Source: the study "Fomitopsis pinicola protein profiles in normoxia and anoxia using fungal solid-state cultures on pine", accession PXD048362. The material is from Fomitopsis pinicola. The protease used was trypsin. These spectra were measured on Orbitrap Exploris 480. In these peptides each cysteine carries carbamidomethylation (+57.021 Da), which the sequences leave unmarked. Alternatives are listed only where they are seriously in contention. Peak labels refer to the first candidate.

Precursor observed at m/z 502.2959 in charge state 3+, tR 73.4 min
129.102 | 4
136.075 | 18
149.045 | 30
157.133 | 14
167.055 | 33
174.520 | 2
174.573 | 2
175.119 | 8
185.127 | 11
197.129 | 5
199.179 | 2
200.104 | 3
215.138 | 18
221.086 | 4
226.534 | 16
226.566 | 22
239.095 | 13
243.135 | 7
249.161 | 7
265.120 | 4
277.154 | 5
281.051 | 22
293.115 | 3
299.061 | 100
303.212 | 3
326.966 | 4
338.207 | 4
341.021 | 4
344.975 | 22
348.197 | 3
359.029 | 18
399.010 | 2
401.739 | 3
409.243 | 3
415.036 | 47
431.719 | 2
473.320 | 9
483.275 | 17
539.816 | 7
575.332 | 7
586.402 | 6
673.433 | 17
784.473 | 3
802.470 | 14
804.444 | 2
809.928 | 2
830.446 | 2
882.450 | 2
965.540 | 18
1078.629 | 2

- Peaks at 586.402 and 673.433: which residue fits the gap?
  The step is 87.031; serine (S) has residue mass 87.032 and matches it.

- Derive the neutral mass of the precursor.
  Evaluating 3 × (m/z − 1.00728) gives 1503.866 Da.

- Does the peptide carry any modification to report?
  None.

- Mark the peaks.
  {"y1": 175.119, "y2": 303.212, "y4": 473.320, "y5": 586.402, "y6": 673.433, "y7": 802.470, "y7^2": 401.739, "y8": 965.540, "y8^2": 483.275, "y9": 1078.629, "y9^2": 539.816, "y10^2": 575.332, "b2": 243.135, "y7-18": 784.473, "b3-18": 338.207, "b4-18": 409.243, "a2": 215.138, "imm(Y)": 136.075}

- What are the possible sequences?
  {"ELIALYESIGIKR": "99%"}

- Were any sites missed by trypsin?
  1 missed: after K12.